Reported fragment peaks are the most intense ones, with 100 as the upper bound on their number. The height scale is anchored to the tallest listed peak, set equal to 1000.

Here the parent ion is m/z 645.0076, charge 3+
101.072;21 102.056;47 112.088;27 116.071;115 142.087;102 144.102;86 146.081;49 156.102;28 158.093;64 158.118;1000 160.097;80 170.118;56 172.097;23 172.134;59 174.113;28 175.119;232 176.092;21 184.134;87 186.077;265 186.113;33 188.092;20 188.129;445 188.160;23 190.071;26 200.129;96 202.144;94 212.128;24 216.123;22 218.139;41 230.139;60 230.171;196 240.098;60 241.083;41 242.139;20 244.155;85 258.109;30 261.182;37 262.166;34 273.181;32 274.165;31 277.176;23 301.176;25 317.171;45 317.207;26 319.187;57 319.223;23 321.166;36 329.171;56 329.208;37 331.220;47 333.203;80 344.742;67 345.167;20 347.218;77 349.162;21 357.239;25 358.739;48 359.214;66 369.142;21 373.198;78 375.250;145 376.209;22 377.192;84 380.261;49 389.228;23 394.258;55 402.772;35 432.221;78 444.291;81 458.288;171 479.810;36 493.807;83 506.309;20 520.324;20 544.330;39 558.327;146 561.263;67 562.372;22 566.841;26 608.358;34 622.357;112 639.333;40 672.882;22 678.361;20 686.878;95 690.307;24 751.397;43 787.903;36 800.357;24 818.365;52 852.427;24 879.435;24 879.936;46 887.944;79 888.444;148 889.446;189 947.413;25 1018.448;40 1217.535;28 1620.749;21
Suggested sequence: [TMT6plex]-EK[TMT6plex]AQAEQEEQER (confident)
Modifications: a TMT 6/10/11-plex tag on the N-terminus and a TMT 6/10/11-plex tag on K2
Molecular formula: C74[13C]8H135N21[15N]2O30
Theoretical neutral mass: 1931.9954 Da
Error: +2.9 ppm
Intensity explained: 27%
Bonds covered: 10 of 11
Source protein: MAP7 domain-containing protein 1 (Map7d1, A2AJI0)
Order not fixed by the main ion series: Q10-E11
Fragment annotation: [(101.07, "Imm-Q"), (102.06, "Imm-E"), (112.09, "Imm-R-NH3"), (158.09, "y1-NH3"), (175.12, "y1"), (230.17, "cleaved tag"), (331.22, "a1"), (358.74, "b2++"), (359.21, "b1"), (394.26, "b3++"), (432.22, "y3"), (458.29, "b4++"), (493.81, "b5++"), (558.33, "b6++"), (561.26, "y4"), (622.36, "b7++"), (639.33, "parent-NH3+++"), (678.36, "b8-NH3++"), (686.88, "b8++"), (690.31, "y5"), (751.40, "b9++"), (787.90, "y11++"), (800.36, "y6-H2O"), (818.37, "y6"), (947.41, "y7"), (1018.45, "y8"), (1217.54, "y10")]

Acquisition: Biological source: Mus musculus. Sample conditions: strain: C57BL/6 background; material: tibialis anterior muscle; health: mixed: healthy and Duchenne muscular dystrophy models; time: 16 weeks of age; multiplexed genotypes: wild type, mdx, mdx52 (3 mice each); fraction: IEF fraction 40. Protease for the digest: trypsin. Data were collected with HCD fragmentation on Q Exactive.